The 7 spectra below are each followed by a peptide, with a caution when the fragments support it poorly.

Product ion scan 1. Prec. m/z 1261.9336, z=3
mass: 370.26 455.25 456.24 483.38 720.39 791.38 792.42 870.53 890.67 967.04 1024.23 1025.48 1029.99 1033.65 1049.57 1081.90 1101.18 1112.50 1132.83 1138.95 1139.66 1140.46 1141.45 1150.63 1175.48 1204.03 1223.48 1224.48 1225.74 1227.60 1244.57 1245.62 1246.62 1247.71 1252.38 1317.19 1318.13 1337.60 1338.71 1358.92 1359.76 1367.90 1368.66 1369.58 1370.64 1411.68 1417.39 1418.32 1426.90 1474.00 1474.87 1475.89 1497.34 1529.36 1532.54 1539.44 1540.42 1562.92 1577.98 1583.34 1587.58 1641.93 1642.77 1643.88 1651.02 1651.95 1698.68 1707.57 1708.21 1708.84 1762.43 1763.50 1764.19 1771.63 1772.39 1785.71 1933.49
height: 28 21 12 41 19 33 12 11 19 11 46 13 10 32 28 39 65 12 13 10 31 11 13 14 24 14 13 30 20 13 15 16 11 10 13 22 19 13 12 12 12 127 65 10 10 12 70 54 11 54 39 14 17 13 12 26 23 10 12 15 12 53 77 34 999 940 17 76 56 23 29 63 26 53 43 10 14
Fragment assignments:
- y_8, 791.38
- y_21(2+), 1081.90
- y_22(2+) +D, 1139.66
- y_26(2+), 1367.90
- y_31(2+), 1651.02
- y_32(2+) +I, 1708.21
- b_3 +LQQ, 370.26
- b_4 +I, 483.38
- b_9, 1049.57
- a_15, 1708.84
- y_8 M+1, 792.42
Proposed sequence: LQQIPQEIVTLNEDDDEQ(deam)LSHDSSSAVATTNEAGK (55%); LQQIPQEIVTLNEDDDEQLSHDSSSAVATTNEAGK picked at isotope +1 (10%)
A deamidated peptide is hard to tell from a heavier isotope of the unmodified one.

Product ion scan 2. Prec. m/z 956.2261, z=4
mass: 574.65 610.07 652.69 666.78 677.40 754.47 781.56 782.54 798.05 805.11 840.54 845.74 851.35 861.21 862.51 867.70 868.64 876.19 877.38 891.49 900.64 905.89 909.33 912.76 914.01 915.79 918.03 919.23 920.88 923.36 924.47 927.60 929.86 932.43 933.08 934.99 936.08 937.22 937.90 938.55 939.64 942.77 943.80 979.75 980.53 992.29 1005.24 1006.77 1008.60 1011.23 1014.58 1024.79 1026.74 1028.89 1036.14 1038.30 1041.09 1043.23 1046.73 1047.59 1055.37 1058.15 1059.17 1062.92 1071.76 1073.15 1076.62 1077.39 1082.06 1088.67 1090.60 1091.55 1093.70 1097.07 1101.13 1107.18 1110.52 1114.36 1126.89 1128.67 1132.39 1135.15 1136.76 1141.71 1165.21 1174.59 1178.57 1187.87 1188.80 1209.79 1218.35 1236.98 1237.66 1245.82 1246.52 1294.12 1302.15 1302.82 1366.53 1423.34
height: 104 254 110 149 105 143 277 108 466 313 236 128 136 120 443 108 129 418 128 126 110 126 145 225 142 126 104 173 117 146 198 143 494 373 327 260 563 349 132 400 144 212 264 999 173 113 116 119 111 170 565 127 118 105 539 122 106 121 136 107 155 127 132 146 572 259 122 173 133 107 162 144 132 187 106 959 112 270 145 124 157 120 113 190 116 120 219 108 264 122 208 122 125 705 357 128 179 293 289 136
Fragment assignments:
- y_5, 677.40
- y_8 +DTV, 992.29
- y_13(2+), 798.05
- y_15(2+) +FE, 936.08
- y_16(2+) +S, 979.75
- y_17(2+) +L, 1036.14
- y_18(2+) +A, 1071.76
- y_19(2+) +A, 1107.18
- y_20(2+) +Y, 1188.80
- y_21(2+) +N, 1245.82
- y_22(2+) +L, 1302.15
- y_26(3+), 1014.58
- b_10, 1090.60
- b_11(2+) +Q, 610.07
- b_14(2+) +LNY, 805.11
- b_16(2+) +AA, 876.19
- b_17(2+) +L, 932.43
- b_20(2+) +SFE, 1114.36
Proposed sequence: YHVPGNIPVIQLNYAALSFESPFDRDTVENC(cam)VR picked at isotope +1 (95%)
Elemental formula: C171H258N46O52S | Order not shown by the fragments: Y1-I7, P8-I10, F19-E20, S21-R25, D26-V28, E29-R33

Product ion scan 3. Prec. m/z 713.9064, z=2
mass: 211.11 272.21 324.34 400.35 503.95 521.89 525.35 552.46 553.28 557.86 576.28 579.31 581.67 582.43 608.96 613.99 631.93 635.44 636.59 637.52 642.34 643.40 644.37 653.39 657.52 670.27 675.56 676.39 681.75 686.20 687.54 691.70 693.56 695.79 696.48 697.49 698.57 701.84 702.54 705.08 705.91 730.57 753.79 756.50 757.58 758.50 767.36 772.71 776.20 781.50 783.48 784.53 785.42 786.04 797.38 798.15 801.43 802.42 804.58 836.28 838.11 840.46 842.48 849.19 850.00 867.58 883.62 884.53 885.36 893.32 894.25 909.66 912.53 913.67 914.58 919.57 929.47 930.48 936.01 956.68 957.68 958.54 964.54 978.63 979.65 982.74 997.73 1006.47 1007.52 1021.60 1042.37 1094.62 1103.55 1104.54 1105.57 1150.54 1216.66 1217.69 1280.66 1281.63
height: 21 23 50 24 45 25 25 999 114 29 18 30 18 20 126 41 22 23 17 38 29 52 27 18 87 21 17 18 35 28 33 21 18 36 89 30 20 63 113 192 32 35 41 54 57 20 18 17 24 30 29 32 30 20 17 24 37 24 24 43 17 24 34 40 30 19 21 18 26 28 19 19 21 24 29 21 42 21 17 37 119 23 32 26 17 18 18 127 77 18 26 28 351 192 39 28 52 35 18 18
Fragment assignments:
- y_3 +KPR, 400.35
- y_5 +QD, 643.40
- y_7 +AS, 801.43
- y_8 +Q, 929.47
- y_12(2+), 657.52
- y_7-H2O, 783.48
- precursor-H2O(2+), 705.08
- y_5 M+1, 644.37
- y_7 M+1, 802.42
- y_8 M+1, 930.48
Proposed sequence: ISAILQASQDKPR (90%); LPLPPGAFSTLWK (5%)
The fragments do not clearly separate these candidates.
Elemental formula: C61H107N19O20 | Order not shown by the fragments: S2-L5, A7-S8, Q9-D10, K11-R13

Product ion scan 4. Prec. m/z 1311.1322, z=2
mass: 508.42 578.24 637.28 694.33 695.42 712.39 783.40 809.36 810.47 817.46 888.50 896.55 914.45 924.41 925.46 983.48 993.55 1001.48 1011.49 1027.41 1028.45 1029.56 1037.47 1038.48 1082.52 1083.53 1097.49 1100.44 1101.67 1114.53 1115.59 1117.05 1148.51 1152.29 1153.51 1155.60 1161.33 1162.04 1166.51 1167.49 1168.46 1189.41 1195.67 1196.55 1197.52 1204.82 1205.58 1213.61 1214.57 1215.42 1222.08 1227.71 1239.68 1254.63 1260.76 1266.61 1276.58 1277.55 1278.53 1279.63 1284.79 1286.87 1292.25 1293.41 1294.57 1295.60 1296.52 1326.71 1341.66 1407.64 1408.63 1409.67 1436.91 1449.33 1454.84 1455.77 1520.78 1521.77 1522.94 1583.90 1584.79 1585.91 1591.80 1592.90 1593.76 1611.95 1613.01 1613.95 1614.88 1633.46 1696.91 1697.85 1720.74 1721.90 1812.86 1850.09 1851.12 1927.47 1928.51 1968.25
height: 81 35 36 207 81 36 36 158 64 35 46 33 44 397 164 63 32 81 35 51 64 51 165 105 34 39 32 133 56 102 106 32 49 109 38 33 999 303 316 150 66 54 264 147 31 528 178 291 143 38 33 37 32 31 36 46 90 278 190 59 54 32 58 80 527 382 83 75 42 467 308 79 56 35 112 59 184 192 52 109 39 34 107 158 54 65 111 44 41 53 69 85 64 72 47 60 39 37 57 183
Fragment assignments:
- y_4, 508.42
- y_5 +E, 637.28
- y_6 +G, 694.33
- y_7 +D, 809.36
- y_8 +D, 924.41
- y_9 +I, 1037.47
- y_10 +E, 1166.51
- y_11 +Q, 1294.57
- y_12 +I, 1407.64
- y_13 +L, 1520.78
- y_14 +A, 1591.80
- y_15 +E, 1720.74
- y_21(2+), 1161.33
- y_22(2+) +S, 1204.82
- b_11, 1100.44
- b_12 +L, 1213.61
- b_13 +I, 1326.71
- b_14 +Q, 1454.84
- b_15 +E, 1583.90
- b_16 +I, 1696.91
- y_10-H2O, 1148.51
- y_11-H2O, 1276.58
- y_11-NH3, 1277.55
- b_10-H2O, 1011.49
- b_11-H2O, 1082.52
- a_10, 1001.48
- y_22-H2O(2+) or b_12-H2O, 1195.67
- y_6 M+1, 695.42
- y_7 M+1, 810.47
- y_9 M+1, 1038.48
- y_10 M+1, 1167.49
- b_12 M+1, 1214.57
- y_11-NH3 M+1, 1278.53
- y_11 M+1, 1295.60
- y_12 M+1, 1408.63
- b_14 M+1, 1455.77
- y_13 M+1, 1521.77
- b_15 M+1, 1584.79
- b_16 M+1, 1697.85
- y_15 M+1, 1721.90
Proposed sequence: VISPSGTEEEALIQEIDDGEYAVR picked at isotope +1 (85%)
Elemental formula: C112H178N28O44 | Order not shown by the fragments: V1-I2, P4-E9, Y21-R24

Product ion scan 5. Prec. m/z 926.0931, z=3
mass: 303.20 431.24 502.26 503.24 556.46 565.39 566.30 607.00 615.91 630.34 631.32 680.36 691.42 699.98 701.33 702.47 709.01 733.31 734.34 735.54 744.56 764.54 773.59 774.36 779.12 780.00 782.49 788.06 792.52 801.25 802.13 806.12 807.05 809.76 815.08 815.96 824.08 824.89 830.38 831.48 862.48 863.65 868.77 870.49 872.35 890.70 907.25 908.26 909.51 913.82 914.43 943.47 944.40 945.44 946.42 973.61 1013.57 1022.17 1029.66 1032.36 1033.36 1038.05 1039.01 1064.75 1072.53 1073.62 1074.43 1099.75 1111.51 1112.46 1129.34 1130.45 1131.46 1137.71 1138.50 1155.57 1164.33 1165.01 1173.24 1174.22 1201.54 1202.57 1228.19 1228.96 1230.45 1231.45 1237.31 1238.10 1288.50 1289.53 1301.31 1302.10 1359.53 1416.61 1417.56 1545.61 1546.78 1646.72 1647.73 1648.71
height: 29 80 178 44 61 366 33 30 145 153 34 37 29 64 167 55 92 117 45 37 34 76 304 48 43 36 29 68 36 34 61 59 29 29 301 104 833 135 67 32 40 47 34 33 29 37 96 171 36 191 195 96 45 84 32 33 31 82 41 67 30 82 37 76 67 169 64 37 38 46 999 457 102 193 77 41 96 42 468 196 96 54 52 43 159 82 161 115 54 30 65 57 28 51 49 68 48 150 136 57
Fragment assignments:
- y_2 +QR, 303.20
- y_3 +Q, 431.24
- y_4 +A, 502.26
- y_5 +Q, 630.34
- y_6 +A, 701.33
- y_8 +DE, 945.44
- y_9 +S, 1032.36
- y_10 +P, 1129.34
- y_10(2+), 565.39
- y_11 +T, 1230.45
- y_11(2+), 615.91
- y_12 +E, 1359.53
- y_12(2+), 680.36
- y_14(2+) +SQ, 788.06
- y_18(2+), 1022.17
- b_6, 733.31
- b_8 +PI, 943.47
- b_9 +E, 1072.53
- b_10 +E, 1201.54
- b_11 +S, 1288.50
- b_12 +Q, 1416.61
- b_12(2+), 709.01
- b_13 +E, 1545.61
- b_13(2+), 773.59
- b_14 +T, 1646.72
- b_14(2+), 824.08
- b_15(2+) +P, 872.35
- b_18(2+) +SDE, 1038.05
- b_19(2+) +A, 1073.62
- b_20(2+) +Q, 1137.71
- b_21(2+) +A, 1173.24
- b_22(2+) +Q, 1237.31
- y_10-H2O, 1111.51
- y_10-NH3, 1112.46
- b_14-H2O(2+), 815.08
- y_4 M+1, 503.24
- y_5 M+1, 631.32
- y_6 M+1, 702.47
- b_6 M+1, 734.34
- b_8 M+1, 944.40
- y_8 M+1, 946.42
- y_9 M+1, 1033.36
- y_10 M+1, 1130.45
- b_10 M+1, 1202.57
- y_11 M+1, 1231.45
- b_11 M+1, 1289.53
- b_12 M+1, 1417.56
- b_13 M+1, 1546.78
- b_14 M+1, 1647.73
Proposed sequence: ATQFERPIEESQETPSDEAQAQQR picked at isotope +1 (90%)
Elemental formula: C114H179N35O46 | Order not shown by the fragments: A1-R6, P7-I8, D17-E18, Q23-R24

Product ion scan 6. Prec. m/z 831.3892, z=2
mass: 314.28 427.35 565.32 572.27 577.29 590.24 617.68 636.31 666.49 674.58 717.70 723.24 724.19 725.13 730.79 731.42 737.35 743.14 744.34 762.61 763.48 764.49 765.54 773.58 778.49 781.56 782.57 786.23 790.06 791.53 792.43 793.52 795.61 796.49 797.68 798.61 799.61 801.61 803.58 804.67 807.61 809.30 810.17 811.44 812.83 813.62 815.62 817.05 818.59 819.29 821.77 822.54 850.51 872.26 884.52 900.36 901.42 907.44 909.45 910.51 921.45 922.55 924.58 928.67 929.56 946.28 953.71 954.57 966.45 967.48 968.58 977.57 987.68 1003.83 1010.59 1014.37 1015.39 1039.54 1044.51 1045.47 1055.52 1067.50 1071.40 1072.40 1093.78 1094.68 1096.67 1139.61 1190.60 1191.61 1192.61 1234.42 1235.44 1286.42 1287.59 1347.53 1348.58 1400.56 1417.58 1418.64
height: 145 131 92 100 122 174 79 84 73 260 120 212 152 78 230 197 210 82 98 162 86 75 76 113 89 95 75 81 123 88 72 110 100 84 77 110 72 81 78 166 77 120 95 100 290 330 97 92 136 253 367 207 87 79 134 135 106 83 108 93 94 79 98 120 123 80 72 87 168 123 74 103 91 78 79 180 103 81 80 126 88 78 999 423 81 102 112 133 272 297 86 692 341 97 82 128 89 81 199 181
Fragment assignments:
- y_5, 577.29
- y_6 +C(cam), 737.35
- y_7 +Y, 900.36
- y_8 +N, 1014.37
- y_9 +G, 1071.40
- y_10 +Y, 1234.42
- y_10(2+), 617.68
- y_11 +L, 1347.53
- y_12(2+) +L, 730.79
- b_3 +SLL, 314.28
- b_4 +L, 427.35
- b_5 +Y, 590.24
- b_8 +GNY, 924.58
- b_12, 1417.58
- b_5-H2O, 572.27
- b_7-NH3, 744.34
- b_8-NH3, 907.44
- b_9-NH3, 1067.50
- b_12-NH3, 1400.56
- precursor-H2O(2+), 821.77
- y_8 M+1, 1015.39
- y_9 M+1, 1072.40
- y_10 M+1, 1235.44
- y_11 M+1, 1348.58
- b_12 M+1, 1418.64
Proposed sequence: SLLLYGNYC(cam)SDMPK picked at isotope +1 (99%)
Elemental formula: C73H113N17O23S2 | Order not shown by the fragments: S1-L2, S10-M12, P13-K14

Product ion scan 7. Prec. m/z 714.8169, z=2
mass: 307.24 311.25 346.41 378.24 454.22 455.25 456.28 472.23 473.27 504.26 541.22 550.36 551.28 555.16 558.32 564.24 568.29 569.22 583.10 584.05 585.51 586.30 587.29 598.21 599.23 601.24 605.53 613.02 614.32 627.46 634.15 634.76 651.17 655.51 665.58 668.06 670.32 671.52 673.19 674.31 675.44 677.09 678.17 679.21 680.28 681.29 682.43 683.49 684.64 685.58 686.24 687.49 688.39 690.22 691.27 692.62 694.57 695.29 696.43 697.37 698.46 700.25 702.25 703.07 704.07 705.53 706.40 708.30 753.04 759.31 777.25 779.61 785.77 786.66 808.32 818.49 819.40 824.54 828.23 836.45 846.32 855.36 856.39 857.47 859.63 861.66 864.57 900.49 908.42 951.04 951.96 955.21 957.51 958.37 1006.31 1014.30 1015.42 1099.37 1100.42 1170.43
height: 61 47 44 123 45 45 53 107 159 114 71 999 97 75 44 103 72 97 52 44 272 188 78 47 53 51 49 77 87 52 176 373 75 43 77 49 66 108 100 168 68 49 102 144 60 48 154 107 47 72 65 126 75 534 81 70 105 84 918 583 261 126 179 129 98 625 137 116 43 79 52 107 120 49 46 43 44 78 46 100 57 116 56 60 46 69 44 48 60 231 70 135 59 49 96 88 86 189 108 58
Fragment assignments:
- y_2 +C(cam)K, 307.24
- y_3 +A, 378.24
- y_5 +SV, 564.24
- y_6 +S, 651.17
- y_7 +G, 708.30
- y_8 +F, 855.36
- y_10 +PM(ox), 1099.37
- y_10(2+), 550.36
- y_11 +A, 1170.43
- b_7, 777.25
- y_6-NH3, 634.15
- b_5-H2O, 555.16
- b_6-H2O, 702.25
- b_7-H2O, 759.31
- b_8-H2O, 846.32
- precursor-H2O(2+), 705.53
- y_8 M+1, 856.39
- y_10 M+1, 1100.42
Proposed sequence: EQAPM(ox)FGSSVAC(cam)K picked at isotope +1 (99%)
Elemental formula: C59H94N16O21S2 | Order not shown by the fragments: E1-Q2, P4-M5, S9-V10, C12-K13

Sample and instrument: This sample is of Magallana gigas origin. Gill mitochondria isolated; total proteins separated by 1D PAGE and in-gel trypsin digested (LTQ Orbitrap Classic), or phosphoproteins enriched with Pro-Q Diamond, short 1D PAGE cleanup, in-gel digestion, StageTips; C18 nanoLC, data-dependent CID MS/MS on LTQ Orbitrap Velos. Digest: trypsin. Expect fragment mass errors of up to 0.5 m/z.